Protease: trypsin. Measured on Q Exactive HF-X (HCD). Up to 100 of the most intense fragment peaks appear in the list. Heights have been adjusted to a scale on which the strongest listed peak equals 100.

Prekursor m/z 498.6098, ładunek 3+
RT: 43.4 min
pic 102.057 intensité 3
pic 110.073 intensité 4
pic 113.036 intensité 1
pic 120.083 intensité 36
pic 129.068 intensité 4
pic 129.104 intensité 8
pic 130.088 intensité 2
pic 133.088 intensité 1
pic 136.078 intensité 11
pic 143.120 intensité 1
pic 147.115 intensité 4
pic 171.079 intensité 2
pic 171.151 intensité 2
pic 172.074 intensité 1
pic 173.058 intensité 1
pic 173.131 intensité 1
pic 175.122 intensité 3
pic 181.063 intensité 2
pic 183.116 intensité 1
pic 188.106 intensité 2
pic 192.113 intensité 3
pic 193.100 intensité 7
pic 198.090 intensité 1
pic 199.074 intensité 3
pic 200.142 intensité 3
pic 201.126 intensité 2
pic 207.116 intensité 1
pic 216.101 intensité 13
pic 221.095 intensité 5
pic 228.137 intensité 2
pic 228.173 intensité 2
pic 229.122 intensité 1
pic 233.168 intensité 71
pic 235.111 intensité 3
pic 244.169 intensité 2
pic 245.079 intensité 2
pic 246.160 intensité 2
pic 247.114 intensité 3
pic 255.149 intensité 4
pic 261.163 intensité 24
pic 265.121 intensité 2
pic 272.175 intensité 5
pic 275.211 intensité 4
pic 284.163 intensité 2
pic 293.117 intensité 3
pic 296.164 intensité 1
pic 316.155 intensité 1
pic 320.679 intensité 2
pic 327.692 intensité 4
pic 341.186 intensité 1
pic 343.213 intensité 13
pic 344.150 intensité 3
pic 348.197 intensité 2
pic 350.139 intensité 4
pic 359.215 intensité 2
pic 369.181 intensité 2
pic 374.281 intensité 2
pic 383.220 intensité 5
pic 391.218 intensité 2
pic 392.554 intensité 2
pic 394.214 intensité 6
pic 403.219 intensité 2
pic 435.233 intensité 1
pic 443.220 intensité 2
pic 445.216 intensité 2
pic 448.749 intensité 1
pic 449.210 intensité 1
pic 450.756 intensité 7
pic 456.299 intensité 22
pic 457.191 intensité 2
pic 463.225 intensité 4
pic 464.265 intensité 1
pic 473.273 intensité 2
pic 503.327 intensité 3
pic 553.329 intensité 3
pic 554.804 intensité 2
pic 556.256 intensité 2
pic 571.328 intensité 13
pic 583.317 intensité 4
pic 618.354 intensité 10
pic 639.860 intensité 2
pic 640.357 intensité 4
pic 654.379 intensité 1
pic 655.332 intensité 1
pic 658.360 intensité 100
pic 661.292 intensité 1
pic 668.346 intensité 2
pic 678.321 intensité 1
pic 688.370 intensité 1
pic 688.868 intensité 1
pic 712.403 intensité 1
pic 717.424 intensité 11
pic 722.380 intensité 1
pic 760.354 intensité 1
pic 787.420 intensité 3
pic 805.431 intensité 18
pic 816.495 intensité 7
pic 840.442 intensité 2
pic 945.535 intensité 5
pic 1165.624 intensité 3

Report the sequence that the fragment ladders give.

Since the precursor at m/z 498.6098 has charge 3+, its neutral mass is 1492.808 Da.

y ladder, starting at 19.018 for water plus a proton, read from the C-terminus:
y1 147.115: +128.097 = K
y2 275.211: +128.096 = K
y3 374.281: +99.070 = V
y4 503.327: +129.046 = E
y5 618.354: +115.027 = D
y6 717.424: +99.070 = V
y7 816.495: +99.071 = V
y8 945.535: +129.040 = E
y10 1165.624: +220.089 = a gap, perhaps G + Y
Subtract the last y ion from the whole peptide (MH+): 328.19 = residues not identified by this step

From a start of one proton (1.007), the b ions read from the N-terminal end:
b2 216.101: +215.094 = a gap, perhaps N + T, or Q + S
b? 678.321: +462.220 = residues not identified by this step

Given the precursor mass, the b ion at 216.101 and the y ion at 1165.624 break bonds that are 113.10 apart: L/I

Combined: {215.094}L{220.089}EVVDEVKK. These steps give only the mass of each gap. L stands for leucine or isoleucine, which have the same mass.

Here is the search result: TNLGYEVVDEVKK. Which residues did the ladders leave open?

- TN: calculated 215.091, observed 215.094
- GY: calculated 220.085, observed 220.089
The whole peptide comes to 1492.777 Da, against 1492.808 measured.

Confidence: very likely, 90%
Assignments:
102.057,imm E
129.104,y1-18
130.088,y1-17
136.078,imm Y
147.115,y1
188.106,a2
198.090,b2-18
199.074,b2-17
216.101,b2
275.211,y2
359.215,y6(2+)
369.181,b4-17
374.281,y3
464.265,y8-18(2+)
473.273,y8(2+)
503.327,y4
554.804,y9(2+)
583.317,y10(2+)
618.354,y5
639.860,y11(2+)
661.292,b6-17
678.321,b6
688.370,y12-17(2+)
688.868,y12-17(2+) 13C
717.424,y6
760.354,b7-17
816.495,y7
945.535,y8
1165.624,y10